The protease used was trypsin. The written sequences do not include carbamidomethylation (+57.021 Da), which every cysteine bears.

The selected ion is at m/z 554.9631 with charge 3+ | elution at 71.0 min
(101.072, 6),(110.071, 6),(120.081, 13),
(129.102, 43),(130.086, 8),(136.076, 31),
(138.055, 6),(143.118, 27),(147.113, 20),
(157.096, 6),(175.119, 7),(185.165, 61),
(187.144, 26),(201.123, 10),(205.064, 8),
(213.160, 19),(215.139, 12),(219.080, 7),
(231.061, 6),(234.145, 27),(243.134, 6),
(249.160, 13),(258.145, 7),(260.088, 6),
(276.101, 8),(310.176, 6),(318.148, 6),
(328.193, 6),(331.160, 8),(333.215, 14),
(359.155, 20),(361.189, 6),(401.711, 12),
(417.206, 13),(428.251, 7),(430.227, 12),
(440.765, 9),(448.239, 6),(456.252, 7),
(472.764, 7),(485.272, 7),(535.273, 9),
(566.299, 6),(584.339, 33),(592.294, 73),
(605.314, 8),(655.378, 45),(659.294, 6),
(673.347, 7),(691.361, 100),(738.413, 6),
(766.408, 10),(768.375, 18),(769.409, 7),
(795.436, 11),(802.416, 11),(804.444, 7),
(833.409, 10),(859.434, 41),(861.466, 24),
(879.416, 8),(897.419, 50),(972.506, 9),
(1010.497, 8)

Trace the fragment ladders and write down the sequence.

With a charge of 3+, the precursor at m/z 554.9631 amounts to 1661.867 Da as a neutral molecule.

The y ladder begins at 19.018 (water plus a proton) and is read from the C-terminus:
y1 147.113: +128.095 = K
y2 234.145: +87.032 = S
y3 333.215: +99.070 = V
y4 448.239: +115.024 = D
y5 535.273: +87.034 = S
y6 592.294: +57.021 = G
y7 691.361: +99.067 = V
y8 804.444: +113.083 = L/I
y9 861.466: +57.022 = G
From the last y ion up to MH+: 801.41 = an open gap

We read the b series from the N-terminus, starting from a proton (1.007):
b 428.251: +427.244 = an open gap
b 485.272: +57.021 = G
b 584.339: +99.067 = V
b 655.378: +71.039 = A
b 802.416: +147.038 = M(+15.99)
b 859.434: +57.018 = G
b 972.506: +113.072 = L/I

These steps get as far as (427.244 Da)GVAM[Oxidation]GLVGSDVSK, leaving the gaps open. L is written for L/I.

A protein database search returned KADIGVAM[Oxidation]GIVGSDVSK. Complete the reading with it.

427.244: KADI, 427.243 by calculation
Peptide mass: 1661.866 Da (calculated).

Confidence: 0.99
Peak labels: y1-18 at 129.102, y1-17 at 130.086, y1 at 147.113, int GV at 157.096, int IV-28 at 185.165, int M[Oxidation]G at 205.064, int IV at 213.160, int AM[Oxidation] at 219.080, y2 at 234.145, int GSD at 260.088, int AM[Oxidation]G at 276.101, int VAM[Oxidation] at 318.148, b7(2+) at 328.193, y3 at 333.215, int VGSD at 359.155, b8(2+) at 401.711, b4 at 428.251, y4-18 at 430.227, y4 at 448.239, b5 at 485.272, y5 at 535.273, b6 at 584.339, y6 at 592.294, b7 at 655.378, y7-18 at 673.347, y7 at 691.361, b8-64 at 738.413, b9-64 at 795.436, b8 at 802.416, y8 at 804.444, b9 at 859.434, y9 at 861.466, b10 at 972.506